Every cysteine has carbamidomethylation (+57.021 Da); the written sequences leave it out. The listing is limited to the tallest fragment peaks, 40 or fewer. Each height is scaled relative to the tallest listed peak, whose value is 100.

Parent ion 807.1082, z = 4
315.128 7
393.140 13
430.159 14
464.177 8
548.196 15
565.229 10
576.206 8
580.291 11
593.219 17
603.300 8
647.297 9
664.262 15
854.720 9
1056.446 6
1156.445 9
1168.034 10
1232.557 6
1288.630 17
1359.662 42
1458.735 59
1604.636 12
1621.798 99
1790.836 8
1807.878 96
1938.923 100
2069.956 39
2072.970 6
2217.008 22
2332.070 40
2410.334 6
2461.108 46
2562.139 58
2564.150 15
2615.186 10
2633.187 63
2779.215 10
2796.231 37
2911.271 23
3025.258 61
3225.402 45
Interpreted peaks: 580.291 (y(9)^2) | 1288.630 (y(10) +E) | 1359.662 (y(11) +A) | 1458.735 (y(12) +V) | 1621.798 (y(13) +Y) | 1807.878 (y(14) +W) | 603.300 (y(14)^3) | 1938.923 (y(15) +M) | 2069.956 (y(16) +M) | 2217.008 (y(17) +F) | 2332.070 (y(18) +D) | 2461.108 (y(19) +E) | 2562.139 (y(20) +T) | 854.720 (y(20)^3) | 2633.187 (y(21) +A) | 2796.231 (y(22) +Y) | 2911.271 (y(23) +D) | 315.128 (b(3) +AEN) | 430.159 (b(4) +D) | 593.219 (b(5) +Y) | 664.262 (b(6) +A) | 1156.445 (b(10)) | 1790.836 (y(14)-NH3) | 2615.186 (y(21)-H2O) | 2779.215 (y(22)-NH3) | 565.229 (a(5)) | 3225.402 (prec) | 393.140 (int. NDY) | 464.177 (int. NDYA)
Suggested sequence: AENDYATEDFMMWYVAEQREEEKNAR
Posterior probability: 99%
Mods: none; Molecular formula: C138H201N37O49S2; Theoretical neutral mass: 3224.3815 Da; Explained intensity: 86%; Cleavages seen: 15 of 25; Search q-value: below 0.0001; From protein: Ferritin (SAMN05444388_109126, A0A1M5S586); Position in protein: 119-144; Protein's organism: Flavobacterium johnsoniae; Precursor neutral mass: 3224.404 Da; Order taken from the database: A1-N3, Q18-R26

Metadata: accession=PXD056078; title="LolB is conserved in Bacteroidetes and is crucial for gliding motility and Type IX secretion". Sample source (organism): Flavobacterium johnsoniae. Proteins were subjected to digestion with trypsin. For these measurements the instrument was timsTOF Pro.